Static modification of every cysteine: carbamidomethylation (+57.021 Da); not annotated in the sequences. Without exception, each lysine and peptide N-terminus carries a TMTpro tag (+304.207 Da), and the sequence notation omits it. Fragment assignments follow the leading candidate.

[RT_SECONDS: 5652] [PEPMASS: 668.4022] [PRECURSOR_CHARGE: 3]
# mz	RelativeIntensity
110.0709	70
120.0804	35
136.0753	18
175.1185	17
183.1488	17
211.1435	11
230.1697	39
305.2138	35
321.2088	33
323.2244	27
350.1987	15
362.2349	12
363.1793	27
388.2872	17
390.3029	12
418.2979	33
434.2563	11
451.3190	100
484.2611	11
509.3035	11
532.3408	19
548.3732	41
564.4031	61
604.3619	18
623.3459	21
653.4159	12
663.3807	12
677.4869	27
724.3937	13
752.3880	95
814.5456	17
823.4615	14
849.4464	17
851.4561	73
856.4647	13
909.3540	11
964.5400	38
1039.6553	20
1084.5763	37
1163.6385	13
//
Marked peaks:
110.0709,imm H
120.0804,imm F
183.1488,int. IP-CO
211.1435,int. IP
305.2138,cleaved tag
362.2349,b1+
363.1793,int. PQH
451.3190,y1+
509.3035,b2+
564.4031,y2+
623.3459,b3+
677.4869,y3+
724.3937,a4+
752.3880,b4+
814.5456,y4+
823.4615,a5+
851.4561,b5+
964.5400,b6+
1039.6553,y6+
Rank 1: GFNEVIPQHLLK (confidence 99%)
Modified residues: only the fixed ones
Formula: C81[13C]14H153N19[15N]4O23
Calculated mass: 2002.1861 Da
Backbone bonds with an ion: 10 of 11
Source protein: E3 ubiquitin-protein ligase SMURF2 (Smurf2, A2A5Z6)
Protein's organism: Mus musculus
Neutral mass: 2002.185 Da
Order not shown by the fragments: P7-Q8

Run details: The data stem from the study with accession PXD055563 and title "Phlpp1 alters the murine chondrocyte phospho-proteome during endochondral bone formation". The sample comes from Mus musculus. Conditions of this sample: material: chondrocytes; extract: total protein (unenriched); fraction: 02. Peptides were produced with trypsin as the protease. Instrument | Orbitrap Fusion Lumos.